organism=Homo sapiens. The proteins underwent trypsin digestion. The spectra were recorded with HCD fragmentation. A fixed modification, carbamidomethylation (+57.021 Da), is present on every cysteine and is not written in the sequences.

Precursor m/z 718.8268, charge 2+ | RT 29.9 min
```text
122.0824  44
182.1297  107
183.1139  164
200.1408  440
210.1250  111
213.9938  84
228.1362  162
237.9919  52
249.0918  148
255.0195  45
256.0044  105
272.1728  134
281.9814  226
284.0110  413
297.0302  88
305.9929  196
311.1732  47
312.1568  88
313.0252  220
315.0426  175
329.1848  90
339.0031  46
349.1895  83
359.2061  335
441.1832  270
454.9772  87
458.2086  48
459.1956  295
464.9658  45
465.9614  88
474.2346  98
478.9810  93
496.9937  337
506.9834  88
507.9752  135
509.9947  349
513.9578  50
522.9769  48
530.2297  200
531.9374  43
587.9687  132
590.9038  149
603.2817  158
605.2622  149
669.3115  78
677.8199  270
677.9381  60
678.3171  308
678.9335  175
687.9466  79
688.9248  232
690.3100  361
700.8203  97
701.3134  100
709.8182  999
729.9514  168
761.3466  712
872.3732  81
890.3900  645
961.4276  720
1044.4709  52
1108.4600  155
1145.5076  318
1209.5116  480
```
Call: QVTM[Oxidation]AEASEDSPR [confident]
Formula: C56H93N17O25S
Calculated mass: 1435.6249 Da
Mass error: +9.8 ppm
Share of listed intensity explained: 56%
Backbone bonds with an ion: 10 of 12
Protein: DNA polymerase epsilon catalytic subunit A (POLE, Q07864)
Order not fixed by the main ion series: Q1-V2, P12-R13
Ion assignments:
```text
122.0824  44 ?
182.1297  107 ?
183.1139  164 ?
200.1408  440 a2
210.1250  111 b2-H2O
213.9938  84 ?
228.1362  162 b2
237.9919  52 ?
249.0918  148 internal TM[Oxidation]
255.0195  45 ?
256.0044  105 ?
272.1728  134 y2
281.9814  226 ?
284.0110  413 ?
297.0302  88 ?
305.9929  196 ?
311.1732  47 b3-H2O
312.1568  88 b3-NH3
313.0252  220 ?
315.0426  175 ?
329.1848  90 b3
339.0031  46 ?
349.1895  83 ?
359.2061  335 y3
441.1832  270 ?
454.9772  87 ?
458.2086  48 b4-H2O
459.1956  295 b4-NH3
464.9658  45 ?
465.9614  88 ?
474.2346  98 y4
478.9810  93 ?
496.9937  337 ?
506.9834  88 ?
507.9752  135 ?
509.9947  349 ?
513.9578  50 ?
522.9769  48 ?
530.2297  200 b5-NH3
531.9374  43 ?
587.9687  132 ?
590.9038  149 ?
603.2817  158 y5
605.2622  149 y11^2
669.3115  78 ?
677.8199  270 ?
677.9381  60 ?
678.3171  308 ?
678.9335  175 ?
687.9466  79 ?
688.9248  232 ?
690.3100  361 y6
700.8203  97 ?
701.3134  100 ?
709.8182  999 parent-H2O^2
729.9514  168 ?
761.3466  712 y7
872.3732  81 y8-H2O
890.3900  645 y8
961.4276  720 y9
1044.4709  52 y10-CH4SO
1108.4600  155 y10
1145.5076  318 y11-CH4SO
1209.5116  480 y11
```